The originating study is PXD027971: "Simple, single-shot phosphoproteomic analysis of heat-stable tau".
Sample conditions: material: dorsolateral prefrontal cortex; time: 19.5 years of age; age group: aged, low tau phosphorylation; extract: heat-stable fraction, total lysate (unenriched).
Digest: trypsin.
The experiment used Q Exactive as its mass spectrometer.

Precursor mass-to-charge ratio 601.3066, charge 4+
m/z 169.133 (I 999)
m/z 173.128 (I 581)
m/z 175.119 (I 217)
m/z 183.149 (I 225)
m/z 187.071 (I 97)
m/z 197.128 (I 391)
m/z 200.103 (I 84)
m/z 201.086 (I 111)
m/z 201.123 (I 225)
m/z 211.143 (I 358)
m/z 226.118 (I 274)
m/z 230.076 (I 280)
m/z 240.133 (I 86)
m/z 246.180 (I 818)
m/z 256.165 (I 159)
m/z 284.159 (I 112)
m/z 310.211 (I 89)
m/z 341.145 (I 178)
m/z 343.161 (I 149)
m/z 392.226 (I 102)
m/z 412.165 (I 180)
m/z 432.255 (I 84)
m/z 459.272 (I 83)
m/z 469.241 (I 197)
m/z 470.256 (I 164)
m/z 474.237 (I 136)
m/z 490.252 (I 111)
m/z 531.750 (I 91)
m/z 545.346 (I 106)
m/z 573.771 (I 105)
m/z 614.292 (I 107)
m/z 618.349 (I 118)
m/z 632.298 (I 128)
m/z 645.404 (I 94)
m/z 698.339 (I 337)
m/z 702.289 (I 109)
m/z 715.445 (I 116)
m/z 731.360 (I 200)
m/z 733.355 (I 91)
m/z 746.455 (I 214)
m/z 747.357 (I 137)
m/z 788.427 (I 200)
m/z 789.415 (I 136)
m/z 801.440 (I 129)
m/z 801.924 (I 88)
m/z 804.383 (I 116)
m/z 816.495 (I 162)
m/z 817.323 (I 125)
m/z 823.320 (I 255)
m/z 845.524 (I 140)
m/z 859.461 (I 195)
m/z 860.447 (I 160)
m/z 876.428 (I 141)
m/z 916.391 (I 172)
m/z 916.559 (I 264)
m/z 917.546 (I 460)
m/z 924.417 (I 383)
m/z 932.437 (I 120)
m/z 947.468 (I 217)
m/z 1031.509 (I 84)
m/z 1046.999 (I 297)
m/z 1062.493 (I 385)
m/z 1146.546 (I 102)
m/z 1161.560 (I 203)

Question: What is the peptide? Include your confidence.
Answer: IPVPQDKYTAQVDAEEKEDVK (confidence 99%)

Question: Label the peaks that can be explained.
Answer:
a2 183.149
b2 211.143
y2 246.180
b3 310.211
PQD internal 341.145
QVD internal 343.161
PQDK internal 469.241
y8^2+ 474.237
y4 490.252
y9^2+ 531.750
y5 618.349
PQDKY internal 632.298
y18^3+ 698.339
y13^2+ 731.360
PQDKYT internal 733.355
y14-NH3^2+ 804.383
y7 876.428
y8 947.468
y18^2+ 1046.999
y9 1062.493
y10 1161.560